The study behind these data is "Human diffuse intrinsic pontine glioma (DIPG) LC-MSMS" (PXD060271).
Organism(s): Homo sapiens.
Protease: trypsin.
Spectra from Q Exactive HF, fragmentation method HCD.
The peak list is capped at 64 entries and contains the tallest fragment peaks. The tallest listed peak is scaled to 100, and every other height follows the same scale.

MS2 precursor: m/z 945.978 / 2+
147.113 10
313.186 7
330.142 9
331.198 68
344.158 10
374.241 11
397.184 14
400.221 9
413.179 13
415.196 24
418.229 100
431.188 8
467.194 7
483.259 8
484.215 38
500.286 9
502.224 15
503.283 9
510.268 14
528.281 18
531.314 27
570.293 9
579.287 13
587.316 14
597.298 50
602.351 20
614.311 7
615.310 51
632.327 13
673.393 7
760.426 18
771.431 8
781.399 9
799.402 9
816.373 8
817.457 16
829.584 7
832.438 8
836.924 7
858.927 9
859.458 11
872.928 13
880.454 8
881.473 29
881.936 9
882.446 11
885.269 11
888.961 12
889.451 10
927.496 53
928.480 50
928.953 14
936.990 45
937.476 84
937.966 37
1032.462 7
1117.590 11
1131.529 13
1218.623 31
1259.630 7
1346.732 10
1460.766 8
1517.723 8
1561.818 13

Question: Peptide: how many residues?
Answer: Peptide length = 16 residues.

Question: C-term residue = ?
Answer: K, lysine.

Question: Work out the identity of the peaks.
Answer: y(1) 147.113 | b(3) 330.142 | int. QTN 344.158 | y(3) 374.241 | b(4)-H2O 413.179 | b(4) 431.188 | y(4) 503.283 | y(5)-H2O 614.311 | y(5)-NH3 615.310 | y(5) 632.327 | y(6) 760.426 | y(13)^2 781.399 | b(14)^2 816.373 | y(14)-NH3^2 836.924 | b(15)^2 872.928 | y(15)-NH3^2 880.454 | y(15)^2 888.961 | p-NH3^2 937.476 | b(9) 1032.462 | y(9) 1117.590 | b(10) 1131.529 | y(10) 1218.623 | b(11) 1259.630 | y(11) 1346.732 | y(12) 1460.766 | b(13) 1517.723 | y(13) 1561.818

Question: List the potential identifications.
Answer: NSQTNKTEEVKEENLK
Reliability: secure, 99%